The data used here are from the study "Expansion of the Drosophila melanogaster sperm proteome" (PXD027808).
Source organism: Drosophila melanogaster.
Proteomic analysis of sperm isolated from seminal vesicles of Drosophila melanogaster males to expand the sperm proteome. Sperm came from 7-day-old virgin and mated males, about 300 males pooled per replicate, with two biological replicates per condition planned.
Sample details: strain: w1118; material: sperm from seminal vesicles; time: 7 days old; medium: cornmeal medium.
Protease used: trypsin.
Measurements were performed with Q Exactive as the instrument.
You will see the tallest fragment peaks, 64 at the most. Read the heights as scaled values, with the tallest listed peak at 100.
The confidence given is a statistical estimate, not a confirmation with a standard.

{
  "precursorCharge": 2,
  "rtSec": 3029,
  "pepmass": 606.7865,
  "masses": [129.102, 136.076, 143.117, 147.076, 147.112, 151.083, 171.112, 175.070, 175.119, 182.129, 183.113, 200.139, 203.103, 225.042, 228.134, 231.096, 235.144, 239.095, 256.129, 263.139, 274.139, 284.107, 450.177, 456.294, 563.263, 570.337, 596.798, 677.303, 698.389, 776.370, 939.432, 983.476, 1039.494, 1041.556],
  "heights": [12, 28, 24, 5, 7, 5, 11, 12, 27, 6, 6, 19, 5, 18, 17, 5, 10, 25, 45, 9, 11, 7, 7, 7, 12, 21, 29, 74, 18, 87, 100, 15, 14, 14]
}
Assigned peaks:
175.119 y1 +R
450.177 y3 +C(+57.02)D
563.263 y4 +L
677.303 y5 +N
776.370 y6 +V
939.432 y7 +Y
175.070 b2 +SS
274.139 b3 +V
256.129 b3-H2O
147.076 a2
200.139 int. NL-CO
228.134 int. NL
235.144 int. VY-CO
263.139 int. VY
136.076 immonium Y
ID: SSVYVNLC(+57.02)DR
Estimated confidence: almost certain, 99%
Elemental formula: C50H81N15O18S
Theoretical neutral mass: 1211.5605 Da
Precursor error: -1.7 ppm
Bond coverage: 7 of 9
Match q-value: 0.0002